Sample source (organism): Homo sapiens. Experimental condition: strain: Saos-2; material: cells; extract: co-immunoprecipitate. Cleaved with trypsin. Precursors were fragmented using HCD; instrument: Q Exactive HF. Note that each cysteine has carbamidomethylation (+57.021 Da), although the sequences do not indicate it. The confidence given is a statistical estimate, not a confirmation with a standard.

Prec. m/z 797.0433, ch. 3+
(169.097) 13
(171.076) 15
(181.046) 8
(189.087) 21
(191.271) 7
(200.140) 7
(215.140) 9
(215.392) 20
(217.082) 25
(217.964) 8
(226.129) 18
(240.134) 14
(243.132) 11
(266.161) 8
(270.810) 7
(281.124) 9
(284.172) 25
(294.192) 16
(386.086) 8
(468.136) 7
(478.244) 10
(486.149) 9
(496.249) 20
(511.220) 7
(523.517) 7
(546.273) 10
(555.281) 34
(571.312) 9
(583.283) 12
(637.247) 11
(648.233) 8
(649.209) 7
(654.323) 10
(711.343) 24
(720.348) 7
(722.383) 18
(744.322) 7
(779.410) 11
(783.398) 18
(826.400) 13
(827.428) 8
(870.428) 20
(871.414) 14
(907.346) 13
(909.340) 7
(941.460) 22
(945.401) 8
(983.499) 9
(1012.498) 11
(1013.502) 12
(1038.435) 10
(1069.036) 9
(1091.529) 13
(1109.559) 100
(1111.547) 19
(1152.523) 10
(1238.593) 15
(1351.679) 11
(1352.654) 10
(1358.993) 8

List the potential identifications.
- SEGDNYSATLLEPAASSLSPDHK | 99%

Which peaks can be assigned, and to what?
1109.56 [y11], 555.28 [y11 2+], 284.17 [y2], 217.08 [b2], 941.46 [y9], 189.09 [a2], 496.25 [y4], 870.43 [y8], 783.40 [y7], 1238.59 [y12], 240.13 [internal-PAA], 169.10 [internal-PA], 907.35 [b9-H2O], 1091.53 [y11-H2O], 583.28 [y5], 1013.50 [y10 M+1], 243.13 [internal-LE], 1012.50 [y10], 1351.68 [y13], 1038.44 [b10], 478.24 [y4-H2O], 546.27 [y11-H2O 2+], 215.14 [internal-TL], 486.15 [b5-NH3], 648.23 [b6-H2O], 266.16 [y2-H2O], 649.21 [b6-NH3]

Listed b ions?
b2 and b10.